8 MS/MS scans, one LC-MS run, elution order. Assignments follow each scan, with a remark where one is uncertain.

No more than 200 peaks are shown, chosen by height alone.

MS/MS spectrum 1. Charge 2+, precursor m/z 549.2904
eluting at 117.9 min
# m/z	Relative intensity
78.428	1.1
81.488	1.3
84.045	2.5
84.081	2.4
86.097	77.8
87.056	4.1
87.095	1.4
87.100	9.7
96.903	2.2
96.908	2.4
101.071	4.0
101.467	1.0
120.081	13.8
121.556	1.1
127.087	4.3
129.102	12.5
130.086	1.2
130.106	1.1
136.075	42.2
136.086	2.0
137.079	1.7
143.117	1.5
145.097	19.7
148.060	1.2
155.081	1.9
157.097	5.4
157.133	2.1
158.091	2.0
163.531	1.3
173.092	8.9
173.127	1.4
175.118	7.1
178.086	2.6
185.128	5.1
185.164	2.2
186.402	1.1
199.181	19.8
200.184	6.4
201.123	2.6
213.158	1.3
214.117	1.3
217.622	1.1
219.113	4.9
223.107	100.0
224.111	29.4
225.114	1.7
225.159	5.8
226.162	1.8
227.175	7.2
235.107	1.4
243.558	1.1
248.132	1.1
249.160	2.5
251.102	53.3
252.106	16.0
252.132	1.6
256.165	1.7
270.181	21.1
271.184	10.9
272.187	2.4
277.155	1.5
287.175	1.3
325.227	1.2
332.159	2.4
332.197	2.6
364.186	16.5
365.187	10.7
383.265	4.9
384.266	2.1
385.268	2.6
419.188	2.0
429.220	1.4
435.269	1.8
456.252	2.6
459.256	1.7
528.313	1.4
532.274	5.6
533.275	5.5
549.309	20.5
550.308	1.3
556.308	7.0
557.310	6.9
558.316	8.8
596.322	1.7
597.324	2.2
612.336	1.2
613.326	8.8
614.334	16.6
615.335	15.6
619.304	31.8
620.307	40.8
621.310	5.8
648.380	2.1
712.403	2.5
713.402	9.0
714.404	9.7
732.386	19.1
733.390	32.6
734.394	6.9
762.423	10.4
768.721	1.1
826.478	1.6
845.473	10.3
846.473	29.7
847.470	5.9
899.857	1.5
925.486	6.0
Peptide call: TAYNVNLFR
How sure: toss-up, 55%
Also possible: none in contention
Matched peaks:
  86.10 immonium L/I
  87.06 immonium N
  87.10 immonium L/I isotope
  120.08 immonium F
  136.08 immonium Y
  137.08 immonium Y isotope
  145.10 a2
  155.08 b2-H2O
  158.09 y1-NH3
  173.09 b2
  175.12 y1
  435.27 y3
  648.38 y5
  762.42 y6
  925.49 y7
Another precursor seems to contribute: GVLLVGPPGTGK (2+, m/z 547.83): b2 157.10, b3 270.18, b4 383.27, y5 459.26, y6 556.31, y7 613.33

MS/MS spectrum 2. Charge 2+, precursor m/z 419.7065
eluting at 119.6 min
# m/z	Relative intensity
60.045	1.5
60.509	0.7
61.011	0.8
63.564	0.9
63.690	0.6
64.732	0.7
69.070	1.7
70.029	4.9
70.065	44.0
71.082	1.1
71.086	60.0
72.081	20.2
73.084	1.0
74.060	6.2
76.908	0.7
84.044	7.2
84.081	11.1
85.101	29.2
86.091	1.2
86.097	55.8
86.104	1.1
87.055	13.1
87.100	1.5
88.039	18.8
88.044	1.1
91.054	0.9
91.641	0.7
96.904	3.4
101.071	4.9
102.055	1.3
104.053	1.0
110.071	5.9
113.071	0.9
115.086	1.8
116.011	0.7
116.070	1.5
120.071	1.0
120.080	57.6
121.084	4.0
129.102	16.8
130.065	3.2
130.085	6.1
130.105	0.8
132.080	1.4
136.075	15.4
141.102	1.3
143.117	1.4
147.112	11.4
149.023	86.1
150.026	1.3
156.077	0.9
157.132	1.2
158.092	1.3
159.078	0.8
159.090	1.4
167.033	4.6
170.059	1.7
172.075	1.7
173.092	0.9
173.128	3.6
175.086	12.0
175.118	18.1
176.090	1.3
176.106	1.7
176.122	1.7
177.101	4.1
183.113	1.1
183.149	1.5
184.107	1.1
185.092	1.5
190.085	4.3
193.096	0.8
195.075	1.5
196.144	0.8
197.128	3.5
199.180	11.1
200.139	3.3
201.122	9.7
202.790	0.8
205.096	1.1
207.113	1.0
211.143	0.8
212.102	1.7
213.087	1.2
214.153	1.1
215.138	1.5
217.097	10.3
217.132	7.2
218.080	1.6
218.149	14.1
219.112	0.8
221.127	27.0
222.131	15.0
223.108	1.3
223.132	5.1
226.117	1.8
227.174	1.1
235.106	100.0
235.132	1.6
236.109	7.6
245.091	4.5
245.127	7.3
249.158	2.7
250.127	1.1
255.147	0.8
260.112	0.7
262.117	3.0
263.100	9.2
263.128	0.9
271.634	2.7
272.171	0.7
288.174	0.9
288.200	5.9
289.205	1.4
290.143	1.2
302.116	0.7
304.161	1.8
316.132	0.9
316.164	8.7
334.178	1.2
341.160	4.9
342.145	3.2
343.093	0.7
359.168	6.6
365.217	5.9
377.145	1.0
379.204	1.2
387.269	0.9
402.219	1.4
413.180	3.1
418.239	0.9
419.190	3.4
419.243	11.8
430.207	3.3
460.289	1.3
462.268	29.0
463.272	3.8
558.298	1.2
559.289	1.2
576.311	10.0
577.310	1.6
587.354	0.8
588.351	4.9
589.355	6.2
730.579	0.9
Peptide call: DFNPFAK
How sure: very likely, 85%
Also possible: none in contention
Molecular formula: C40H55N9O11
Explained intensity: 41%
Matched peaks:
  70.07 immonium P
  84.08 immonium K-NH3
  87.06 immonium N
  88.04 a1
  120.08 immonium F
  121.08 immonium F isotope
  129.10 y1-H2O
  130.09 y1-NH3
  130.11 y1-H2O isotope
  147.11 y1
  200.14 y2-H2O
  201.12 y2-NH3
  218.15 y2
  235.11 a2
  236.11 a2 isotope
  245.09 b2-H2O
  263.10 b2
  316.16 internal PFA
  359.17 internal FNP
  365.22 y3
  377.15 b3
  430.21 internal NPFA
  462.27 y4
  463.27 y4 isotope
  559.29 y5-NH3
  576.31 y5
  577.31 y5 isotope

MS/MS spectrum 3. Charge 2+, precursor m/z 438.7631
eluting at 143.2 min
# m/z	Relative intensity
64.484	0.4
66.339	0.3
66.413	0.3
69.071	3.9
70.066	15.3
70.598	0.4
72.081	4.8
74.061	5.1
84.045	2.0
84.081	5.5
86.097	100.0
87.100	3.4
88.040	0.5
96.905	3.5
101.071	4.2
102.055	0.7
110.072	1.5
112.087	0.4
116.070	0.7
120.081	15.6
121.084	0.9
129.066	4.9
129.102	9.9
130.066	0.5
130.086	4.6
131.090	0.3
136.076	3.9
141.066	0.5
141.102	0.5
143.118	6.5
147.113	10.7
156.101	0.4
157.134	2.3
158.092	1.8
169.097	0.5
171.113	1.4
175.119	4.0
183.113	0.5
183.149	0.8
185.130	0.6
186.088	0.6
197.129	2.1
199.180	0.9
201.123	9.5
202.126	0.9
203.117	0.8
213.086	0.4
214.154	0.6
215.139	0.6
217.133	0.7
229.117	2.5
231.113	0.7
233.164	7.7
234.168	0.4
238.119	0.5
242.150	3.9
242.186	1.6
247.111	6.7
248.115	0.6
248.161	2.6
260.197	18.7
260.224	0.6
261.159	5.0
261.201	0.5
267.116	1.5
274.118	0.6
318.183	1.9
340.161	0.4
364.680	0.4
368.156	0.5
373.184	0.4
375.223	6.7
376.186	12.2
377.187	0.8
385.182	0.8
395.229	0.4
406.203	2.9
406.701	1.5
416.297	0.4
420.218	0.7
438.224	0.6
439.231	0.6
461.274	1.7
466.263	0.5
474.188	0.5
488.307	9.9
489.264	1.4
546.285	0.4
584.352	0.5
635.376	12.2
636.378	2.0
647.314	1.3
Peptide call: AGIFLDLK
How sure: very likely, 95%
Also possible: none in contention
Molecular formula: C42H69N9O11
Explained intensity: 74%
Matched peaks:
  84.08 immonium K-NH3
  86.10 immonium L/I
  87.10 immonium L/I isotope
  88.04 immonium D
  101.07 a2
  120.08 immonium F
  121.08 immonium F isotope
  129.07 b2
  129.10 y1-H2O
  130.09 y1-NH3
  131.09 y1-NH3 isotope
  143.12 internal GI-CO
  147.11 y1
  171.11 internal GI
  201.12 internal LD-CO
  202.13 internal LD-CO isotope
  214.15 a3
  229.12 internal LD
  233.16 internal IF-CO
  234.17 internal IF-CO isotope
  242.15 b3
  242.19 y2-H2O
  260.20 y2
  261.16 internal IF
  261.20 y2 isotope
  318.18 internal GIF
  375.22 y3
  376.19 internal FLD
  377.19 internal FLD isotope
  488.31 y4
  635.38 y5
  636.38 y5 isotope

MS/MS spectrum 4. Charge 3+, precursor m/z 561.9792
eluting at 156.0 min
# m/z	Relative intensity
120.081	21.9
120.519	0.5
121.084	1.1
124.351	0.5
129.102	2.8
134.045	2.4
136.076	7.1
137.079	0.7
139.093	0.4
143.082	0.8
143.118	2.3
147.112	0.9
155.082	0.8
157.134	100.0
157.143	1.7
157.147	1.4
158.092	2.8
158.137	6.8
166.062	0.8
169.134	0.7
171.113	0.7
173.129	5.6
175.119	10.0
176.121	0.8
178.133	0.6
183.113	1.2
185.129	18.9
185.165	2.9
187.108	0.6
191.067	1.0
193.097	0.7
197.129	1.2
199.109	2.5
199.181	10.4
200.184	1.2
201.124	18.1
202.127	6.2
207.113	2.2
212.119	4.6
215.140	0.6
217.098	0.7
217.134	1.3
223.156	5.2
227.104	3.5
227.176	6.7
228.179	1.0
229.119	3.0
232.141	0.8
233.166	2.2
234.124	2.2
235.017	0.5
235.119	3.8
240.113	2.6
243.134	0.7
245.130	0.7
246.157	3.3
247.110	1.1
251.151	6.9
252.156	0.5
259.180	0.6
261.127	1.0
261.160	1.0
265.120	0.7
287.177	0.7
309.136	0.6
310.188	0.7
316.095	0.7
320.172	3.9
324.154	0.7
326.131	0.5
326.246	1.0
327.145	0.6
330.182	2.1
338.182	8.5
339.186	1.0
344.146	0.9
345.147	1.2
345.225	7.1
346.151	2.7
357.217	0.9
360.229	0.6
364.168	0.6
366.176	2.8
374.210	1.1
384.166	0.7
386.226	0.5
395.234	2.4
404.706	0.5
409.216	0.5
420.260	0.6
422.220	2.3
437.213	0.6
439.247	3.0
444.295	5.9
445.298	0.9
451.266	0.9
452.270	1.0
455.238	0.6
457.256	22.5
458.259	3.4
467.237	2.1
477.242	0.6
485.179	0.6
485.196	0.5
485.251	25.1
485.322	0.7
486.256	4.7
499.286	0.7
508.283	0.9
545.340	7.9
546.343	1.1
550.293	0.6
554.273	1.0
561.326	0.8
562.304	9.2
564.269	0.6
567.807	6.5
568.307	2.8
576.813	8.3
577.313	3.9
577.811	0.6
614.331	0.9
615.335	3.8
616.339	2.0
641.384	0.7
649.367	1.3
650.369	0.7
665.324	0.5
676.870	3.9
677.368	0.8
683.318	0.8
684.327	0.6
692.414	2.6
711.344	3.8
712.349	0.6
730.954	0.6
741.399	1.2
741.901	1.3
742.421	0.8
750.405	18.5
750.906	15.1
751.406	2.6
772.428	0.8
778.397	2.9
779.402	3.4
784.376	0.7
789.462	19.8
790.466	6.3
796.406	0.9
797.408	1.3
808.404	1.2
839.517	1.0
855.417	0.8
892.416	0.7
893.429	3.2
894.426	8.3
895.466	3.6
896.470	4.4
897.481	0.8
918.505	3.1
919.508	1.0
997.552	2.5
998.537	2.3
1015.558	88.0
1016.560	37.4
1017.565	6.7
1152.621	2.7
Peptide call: no peptide assigned

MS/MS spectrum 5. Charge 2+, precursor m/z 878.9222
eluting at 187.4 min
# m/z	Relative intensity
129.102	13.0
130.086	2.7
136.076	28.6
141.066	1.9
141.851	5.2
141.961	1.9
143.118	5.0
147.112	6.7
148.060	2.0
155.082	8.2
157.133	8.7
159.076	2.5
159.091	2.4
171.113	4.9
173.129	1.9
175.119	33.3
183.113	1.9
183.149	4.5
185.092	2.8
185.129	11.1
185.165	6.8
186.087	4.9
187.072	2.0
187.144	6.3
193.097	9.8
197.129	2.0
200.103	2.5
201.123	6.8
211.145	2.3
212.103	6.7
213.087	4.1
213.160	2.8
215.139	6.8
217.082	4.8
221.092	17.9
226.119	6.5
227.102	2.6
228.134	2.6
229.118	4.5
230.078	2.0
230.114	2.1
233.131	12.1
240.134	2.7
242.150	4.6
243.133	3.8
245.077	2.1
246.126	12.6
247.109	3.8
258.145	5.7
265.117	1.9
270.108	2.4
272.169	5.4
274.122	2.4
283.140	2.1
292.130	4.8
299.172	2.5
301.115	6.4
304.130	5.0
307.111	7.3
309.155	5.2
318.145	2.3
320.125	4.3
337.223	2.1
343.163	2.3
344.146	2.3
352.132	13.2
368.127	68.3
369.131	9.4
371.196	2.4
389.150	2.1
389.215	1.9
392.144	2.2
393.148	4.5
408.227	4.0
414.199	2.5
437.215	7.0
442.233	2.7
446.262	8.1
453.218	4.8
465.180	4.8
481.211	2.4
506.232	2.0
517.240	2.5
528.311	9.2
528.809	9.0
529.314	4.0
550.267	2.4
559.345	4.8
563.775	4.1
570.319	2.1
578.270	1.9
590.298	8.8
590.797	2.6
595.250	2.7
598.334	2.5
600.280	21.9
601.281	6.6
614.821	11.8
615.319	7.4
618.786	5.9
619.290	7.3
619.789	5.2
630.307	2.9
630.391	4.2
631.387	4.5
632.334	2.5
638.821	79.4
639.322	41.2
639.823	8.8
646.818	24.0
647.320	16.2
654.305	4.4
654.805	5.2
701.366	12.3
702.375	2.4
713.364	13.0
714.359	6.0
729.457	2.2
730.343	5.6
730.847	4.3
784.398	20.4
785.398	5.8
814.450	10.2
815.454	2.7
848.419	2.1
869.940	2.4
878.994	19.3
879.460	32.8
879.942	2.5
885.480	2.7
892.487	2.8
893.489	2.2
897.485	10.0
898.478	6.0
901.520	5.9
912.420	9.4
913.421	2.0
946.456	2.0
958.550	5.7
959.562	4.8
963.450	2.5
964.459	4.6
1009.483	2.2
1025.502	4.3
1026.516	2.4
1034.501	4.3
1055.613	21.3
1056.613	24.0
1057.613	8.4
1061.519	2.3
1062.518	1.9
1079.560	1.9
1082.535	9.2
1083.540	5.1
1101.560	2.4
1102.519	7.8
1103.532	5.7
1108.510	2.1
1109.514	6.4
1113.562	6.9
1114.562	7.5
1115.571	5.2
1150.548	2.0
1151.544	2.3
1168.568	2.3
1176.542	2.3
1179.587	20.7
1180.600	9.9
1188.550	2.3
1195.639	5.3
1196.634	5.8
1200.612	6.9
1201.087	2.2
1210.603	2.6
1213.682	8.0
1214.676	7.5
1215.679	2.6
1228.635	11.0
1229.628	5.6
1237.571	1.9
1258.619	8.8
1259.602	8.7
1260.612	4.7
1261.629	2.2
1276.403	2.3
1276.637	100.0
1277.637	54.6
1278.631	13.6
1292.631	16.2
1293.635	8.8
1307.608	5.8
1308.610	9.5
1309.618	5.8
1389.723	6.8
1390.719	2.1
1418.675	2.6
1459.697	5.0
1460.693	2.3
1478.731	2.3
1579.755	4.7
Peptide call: GYM(ox)IPPGLGFISMSDR
How sure: near certain, 99%
Also possible: none in contention
Molecular formula: C78H121N19O23S2
Explained intensity: 41%
Matched peaks:
  136.08 immonium Y
  143.12 internal GL-CO
  155.08 internal PG
  171.11 internal GL
  173.13 internal IS-CO
  175.12 y1
  183.11 internal IS-H2O
  183.15 internal IP-CO
  193.10 a2
  201.12 internal IS
  211.15 internal IP
  221.09 b2
  228.13 internal GLG
  304.13 b3-CH4SO
  368.13 b3
  369.13 b3 isotope
  453.22 a4
  481.21 b4
  550.27 a5
  578.27 b5
  590.30 y11^2+
  590.80 y11^2+ isotope
  595.25 y5
  630.31 y12-NH3^2+
  638.82 y12^2+
  639.32 y12^2+ isotope
  639.82 y12^2+ 2nd isotope
  912.42 y8
  913.42 y8 isotope
  1025.50 y9
  1082.54 y10
  1083.54 y10 isotope
  1179.59 y11
  1180.60 y11 isotope
  1258.62 y12-H2O
  1259.60 y12-NH3
  1260.61 y12-NH3 isotope
  1276.64 y12
  1277.64 y12 isotope
  1278.63 y12 2nd isotope
  1389.72 y13
  1390.72 y13 isotope

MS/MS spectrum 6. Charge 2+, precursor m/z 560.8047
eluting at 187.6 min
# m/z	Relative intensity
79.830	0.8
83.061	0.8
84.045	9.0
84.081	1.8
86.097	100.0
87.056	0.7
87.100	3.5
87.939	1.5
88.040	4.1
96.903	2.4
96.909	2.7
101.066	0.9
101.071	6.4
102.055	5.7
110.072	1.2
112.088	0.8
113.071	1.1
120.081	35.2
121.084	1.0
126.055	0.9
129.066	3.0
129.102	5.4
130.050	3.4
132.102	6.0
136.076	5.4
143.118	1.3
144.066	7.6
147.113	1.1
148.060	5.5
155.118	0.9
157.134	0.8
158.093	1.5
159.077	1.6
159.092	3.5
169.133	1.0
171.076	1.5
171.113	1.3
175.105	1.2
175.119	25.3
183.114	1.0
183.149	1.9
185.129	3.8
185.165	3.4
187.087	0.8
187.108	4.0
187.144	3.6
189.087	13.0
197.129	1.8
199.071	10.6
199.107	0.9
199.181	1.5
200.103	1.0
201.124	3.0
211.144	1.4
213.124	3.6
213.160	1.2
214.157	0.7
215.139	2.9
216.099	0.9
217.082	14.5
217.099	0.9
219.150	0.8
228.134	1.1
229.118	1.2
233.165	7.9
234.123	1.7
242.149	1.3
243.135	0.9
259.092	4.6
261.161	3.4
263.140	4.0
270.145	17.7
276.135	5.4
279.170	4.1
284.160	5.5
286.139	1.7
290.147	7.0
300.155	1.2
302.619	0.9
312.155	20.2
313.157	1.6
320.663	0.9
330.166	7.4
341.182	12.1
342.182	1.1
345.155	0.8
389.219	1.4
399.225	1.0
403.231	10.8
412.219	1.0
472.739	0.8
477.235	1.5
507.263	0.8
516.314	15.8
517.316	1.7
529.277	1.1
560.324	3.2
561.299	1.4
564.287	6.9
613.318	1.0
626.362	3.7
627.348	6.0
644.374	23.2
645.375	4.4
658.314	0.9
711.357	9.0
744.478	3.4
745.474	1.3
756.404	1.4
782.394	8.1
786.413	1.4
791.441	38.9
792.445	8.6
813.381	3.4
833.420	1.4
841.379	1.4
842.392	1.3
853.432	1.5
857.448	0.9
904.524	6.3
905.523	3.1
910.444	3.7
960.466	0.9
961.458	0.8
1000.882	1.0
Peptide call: ELSFQLIDR
How sure: likely, 70%
Also possible: none in contention
Matched peaks:
  84.05 immonium E-H2O
  86.10 immonium L/I
  87.10 immonium L/I isotope
  88.04 immonium D
  101.07 immonium Q
  102.06 a1
  112.09 immonium R-NH3
  120.08 immonium F
  121.08 immonium F isotope
  158.09 y1-NH3
  175.12 y1
  183.11 internal LS-H2O
  201.12 internal LS
  214.16 internal QL-CO
  215.14 a2
  229.12 internal ID
  242.15 internal QL
  243.14 b2
  276.14 internal FQ
  290.15 y2
  312.16 b3-H2O
  313.16 b3-H2O isotope
  330.17 b3
  389.22 internal FQL
  403.23 y3
  477.24 b4
  516.31 y4
  517.32 y4 isotope
  626.36 y5-H2O
  627.35 y5-NH3
  644.37 y5
  645.38 y5 isotope
  791.44 y6
  792.45 y6 isotope

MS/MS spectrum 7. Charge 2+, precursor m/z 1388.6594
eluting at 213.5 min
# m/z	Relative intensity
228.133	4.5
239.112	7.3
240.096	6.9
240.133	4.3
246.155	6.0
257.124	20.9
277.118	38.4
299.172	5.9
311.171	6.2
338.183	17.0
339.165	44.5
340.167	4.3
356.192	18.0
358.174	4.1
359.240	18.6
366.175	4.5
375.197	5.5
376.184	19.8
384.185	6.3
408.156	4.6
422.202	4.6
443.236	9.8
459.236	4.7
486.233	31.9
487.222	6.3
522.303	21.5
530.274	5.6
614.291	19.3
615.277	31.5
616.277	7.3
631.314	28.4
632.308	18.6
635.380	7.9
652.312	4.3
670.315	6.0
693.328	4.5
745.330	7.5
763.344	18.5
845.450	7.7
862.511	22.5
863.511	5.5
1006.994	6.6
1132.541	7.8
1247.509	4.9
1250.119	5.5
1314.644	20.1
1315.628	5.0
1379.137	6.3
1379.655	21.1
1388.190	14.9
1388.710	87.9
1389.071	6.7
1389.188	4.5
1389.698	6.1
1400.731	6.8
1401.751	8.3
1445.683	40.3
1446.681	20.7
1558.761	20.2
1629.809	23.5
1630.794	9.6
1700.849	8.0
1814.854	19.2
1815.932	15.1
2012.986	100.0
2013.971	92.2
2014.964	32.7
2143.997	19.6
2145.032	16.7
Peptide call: (pyro)-QQVFEM(ox)PTGGAAIM(ox)HEGDNLLYLAR
How sure: very likely, 90%
Also possible: none in contention
Molecular formula: C121H186N32O39S2
Explained intensity: 28%
Matched peaks:
  240.10 b2
  246.16 y2
  257.12 internal GGAA
  311.17 a3
  339.17 b3
  340.17 b3 isotope
  358.17 internal VFE-H2O
  359.24 y3
  376.18 internal VFE
  384.19 internal PTGGA
  486.23 b4
  522.30 y4
  615.28 b5
  616.28 b5 isotope
  635.38 y5
  862.51 y7
  863.51 y7 isotope
  1379.66 parent-H2O^2+
  2144.00 y20-H2O
  2145.03 y20-NH3

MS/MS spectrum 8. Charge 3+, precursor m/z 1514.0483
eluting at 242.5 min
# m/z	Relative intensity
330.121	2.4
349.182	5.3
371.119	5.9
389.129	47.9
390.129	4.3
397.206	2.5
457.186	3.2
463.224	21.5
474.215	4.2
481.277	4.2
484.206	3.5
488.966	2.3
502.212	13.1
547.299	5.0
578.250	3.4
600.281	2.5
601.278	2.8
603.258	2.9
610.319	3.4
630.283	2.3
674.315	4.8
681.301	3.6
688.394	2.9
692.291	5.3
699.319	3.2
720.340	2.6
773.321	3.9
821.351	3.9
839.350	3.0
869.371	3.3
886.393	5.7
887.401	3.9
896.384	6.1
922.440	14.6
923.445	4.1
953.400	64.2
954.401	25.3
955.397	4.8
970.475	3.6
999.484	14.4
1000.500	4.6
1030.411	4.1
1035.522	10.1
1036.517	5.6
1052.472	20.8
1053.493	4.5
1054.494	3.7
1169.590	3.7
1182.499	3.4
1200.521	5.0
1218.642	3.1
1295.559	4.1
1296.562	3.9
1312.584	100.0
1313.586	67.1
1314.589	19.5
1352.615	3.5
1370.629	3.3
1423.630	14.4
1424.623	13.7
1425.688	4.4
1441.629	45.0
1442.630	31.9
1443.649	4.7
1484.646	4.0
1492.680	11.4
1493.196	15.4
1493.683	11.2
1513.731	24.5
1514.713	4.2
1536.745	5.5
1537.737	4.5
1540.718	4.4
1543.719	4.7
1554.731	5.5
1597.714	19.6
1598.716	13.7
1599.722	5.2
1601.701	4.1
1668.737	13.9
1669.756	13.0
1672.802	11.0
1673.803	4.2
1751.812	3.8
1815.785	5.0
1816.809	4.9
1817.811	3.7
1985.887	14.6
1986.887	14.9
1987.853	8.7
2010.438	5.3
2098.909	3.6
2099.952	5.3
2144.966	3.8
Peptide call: not identified

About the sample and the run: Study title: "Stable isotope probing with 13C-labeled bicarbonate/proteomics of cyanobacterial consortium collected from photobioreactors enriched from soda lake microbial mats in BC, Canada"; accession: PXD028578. Taxon: Phormidium sp. OSCR. Sample conditions: material: cell pellet; treatment: 13C-bicarbonate (2% 13C); setting: stirred photobioreactor, 16:8 h light:dark. Digestion enzyme: trypsin. Peptides were fragmented with HCD and the spectra were recorded on Q Exactive.